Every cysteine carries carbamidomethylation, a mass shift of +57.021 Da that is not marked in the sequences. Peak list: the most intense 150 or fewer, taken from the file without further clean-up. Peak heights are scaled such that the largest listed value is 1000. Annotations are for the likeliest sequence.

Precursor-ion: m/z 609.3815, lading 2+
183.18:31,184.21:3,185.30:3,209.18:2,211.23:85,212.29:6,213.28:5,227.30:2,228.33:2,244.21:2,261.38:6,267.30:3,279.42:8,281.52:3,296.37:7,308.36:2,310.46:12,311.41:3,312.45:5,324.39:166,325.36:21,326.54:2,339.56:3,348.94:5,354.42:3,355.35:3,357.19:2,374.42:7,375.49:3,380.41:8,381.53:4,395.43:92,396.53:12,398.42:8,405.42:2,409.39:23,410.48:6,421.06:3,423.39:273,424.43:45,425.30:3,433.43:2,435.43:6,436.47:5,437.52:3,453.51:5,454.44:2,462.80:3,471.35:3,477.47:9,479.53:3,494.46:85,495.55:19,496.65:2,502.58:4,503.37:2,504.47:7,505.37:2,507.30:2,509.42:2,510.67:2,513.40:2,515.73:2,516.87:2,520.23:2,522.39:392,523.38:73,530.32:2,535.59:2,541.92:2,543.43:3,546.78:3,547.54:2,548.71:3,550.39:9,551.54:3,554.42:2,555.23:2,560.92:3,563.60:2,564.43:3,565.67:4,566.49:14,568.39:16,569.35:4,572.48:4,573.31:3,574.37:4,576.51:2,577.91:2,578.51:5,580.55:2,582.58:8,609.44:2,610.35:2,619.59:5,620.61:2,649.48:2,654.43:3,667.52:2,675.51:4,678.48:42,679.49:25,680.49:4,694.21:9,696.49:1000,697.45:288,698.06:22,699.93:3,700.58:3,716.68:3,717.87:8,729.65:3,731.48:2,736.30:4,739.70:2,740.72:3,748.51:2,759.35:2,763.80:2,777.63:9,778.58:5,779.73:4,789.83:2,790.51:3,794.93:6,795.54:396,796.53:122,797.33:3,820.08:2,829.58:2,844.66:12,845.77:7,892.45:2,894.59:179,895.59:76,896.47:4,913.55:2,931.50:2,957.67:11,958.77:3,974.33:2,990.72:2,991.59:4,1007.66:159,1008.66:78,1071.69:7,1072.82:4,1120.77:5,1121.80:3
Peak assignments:
696.49 → y6
795.54 → y7 +V
894.59 → y8 +V
1007.66 → y9 +L
211.23 → b2 +PL
324.39 → b3 +L
423.39 → b4 +V
522.39 → b5 +V
678.48 → y6-H2O
183.18 → a2
395.43 → a4
494.46 → a5
424.43 → b4 13C
523.38 → b5 13C
697.45 → y6 13C
796.53 → y7 13C
895.59 → y8 13C
1008.66 → y9 13C
Call: PLLVVPPQINK (99%)
Mods: none | Calculated monoisotopic mass: 1216.7543 Da | Share of listed intensity explained: 85% | Bond coverage: 4 of 10 | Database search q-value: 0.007 | Precursor neutral mass: 1216.748 Da

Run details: Sampled organism(s): Pseudomonas putida KT2440. Conditions of this sample: strain: KT2440; material: PHA granules; medium: M63 nitrogen-limited minimal medium with 15 mM sodium octanoate; time: 24 hours; extract: sucrose gradient granule isolation. Digestion was done with trypsin. The instrument was LTQ Orbitrap Velos, and the fragmentation method was CID. Expect fragment mass errors of up to 0.5 m/z.